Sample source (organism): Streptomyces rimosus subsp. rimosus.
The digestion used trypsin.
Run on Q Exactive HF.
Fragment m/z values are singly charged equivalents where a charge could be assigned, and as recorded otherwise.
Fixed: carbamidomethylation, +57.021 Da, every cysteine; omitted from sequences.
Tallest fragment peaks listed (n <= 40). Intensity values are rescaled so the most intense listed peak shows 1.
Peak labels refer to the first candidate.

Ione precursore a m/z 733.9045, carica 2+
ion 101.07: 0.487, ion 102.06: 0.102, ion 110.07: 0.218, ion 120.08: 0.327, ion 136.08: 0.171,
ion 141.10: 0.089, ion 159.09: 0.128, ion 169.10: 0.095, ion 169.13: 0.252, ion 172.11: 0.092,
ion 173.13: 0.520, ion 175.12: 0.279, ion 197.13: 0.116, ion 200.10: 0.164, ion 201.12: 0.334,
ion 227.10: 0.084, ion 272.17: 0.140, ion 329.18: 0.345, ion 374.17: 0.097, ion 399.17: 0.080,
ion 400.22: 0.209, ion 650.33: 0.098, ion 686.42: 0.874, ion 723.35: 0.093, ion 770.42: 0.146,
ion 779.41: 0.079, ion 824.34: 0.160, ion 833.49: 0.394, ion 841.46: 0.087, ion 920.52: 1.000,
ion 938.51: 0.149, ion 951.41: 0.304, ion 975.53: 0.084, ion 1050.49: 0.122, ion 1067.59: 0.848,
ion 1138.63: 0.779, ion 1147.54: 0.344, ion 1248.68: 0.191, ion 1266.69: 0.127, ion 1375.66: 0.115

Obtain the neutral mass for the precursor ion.
Evaluating 2 × (m/z − 1.00728) gives 1465.794 Da.

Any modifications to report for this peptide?
The answer is no.

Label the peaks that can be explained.
m/z 175.12: y1
m/z 686.42: y6
m/z 833.49: y7
m/z 920.52: y8
m/z 1067.59: y9
m/z 1138.63: y10
m/z 1266.69: y11
m/z 201.12: b2
m/z 329.18: b3
m/z 400.22: b4
m/z 1248.68: y11-H2O
m/z 173.13: a2
m/z 172.11: int QA-CO
m/z 200.10: int QA
m/z 101.07: immonium Q
m/z 120.08: immonium F

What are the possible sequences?
1. SLQAFSFPLTSLR 0.99

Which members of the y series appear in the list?
y1, y6, y7, y8, y9, y10 and y11.

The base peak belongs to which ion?
The ion at m/z 920.52 is y8, corresponding to the last 8 residues (SFPLTSLR), charge 1+.